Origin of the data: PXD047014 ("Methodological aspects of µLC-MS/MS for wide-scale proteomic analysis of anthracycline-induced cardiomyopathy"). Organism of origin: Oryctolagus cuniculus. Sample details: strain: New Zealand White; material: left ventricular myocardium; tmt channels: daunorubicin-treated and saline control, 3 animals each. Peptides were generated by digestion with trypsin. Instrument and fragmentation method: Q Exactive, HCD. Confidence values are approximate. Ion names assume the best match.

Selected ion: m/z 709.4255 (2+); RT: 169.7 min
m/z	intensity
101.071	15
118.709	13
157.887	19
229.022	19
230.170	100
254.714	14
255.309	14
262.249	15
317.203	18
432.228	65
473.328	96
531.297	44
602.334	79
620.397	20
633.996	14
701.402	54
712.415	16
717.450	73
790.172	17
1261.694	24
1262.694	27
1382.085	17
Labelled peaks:
- y2 +PK[TMT6plex], 473.328
- y3 +F, 620.397
- y4 +P, 717.450
- b1 +[TMT6plex]-S, 317.203
- b2 +D, 432.228
- b3 +V, 531.297
- b4 +A, 602.334
- b5 +V, 701.402
- tag ion, 230.170
Ranking:
1. [TMT6plex]-SDVAVPFPK[TMT6plex] 99%
Modifications: a TMT 6/10/11-plex tag on the N-terminus and a TMT 6/10/11-plex tag on K9 | Chemical formula: C61[13C]8H110N12[15N]2O17 | Calculated monoisotopic mass: 1416.8382 Da | Precursor mass error: -1.3 ppm | Backbone bonds with an ion: 7 of 8 | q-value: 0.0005 | Source protein: Quinone oxidoreductase (CRYZ, G1SIW8) | Location: 26-34 | Organism: Oryctolagus cuniculus | Observed mass: 1416.836 Da | Order taken from the database: P8-K9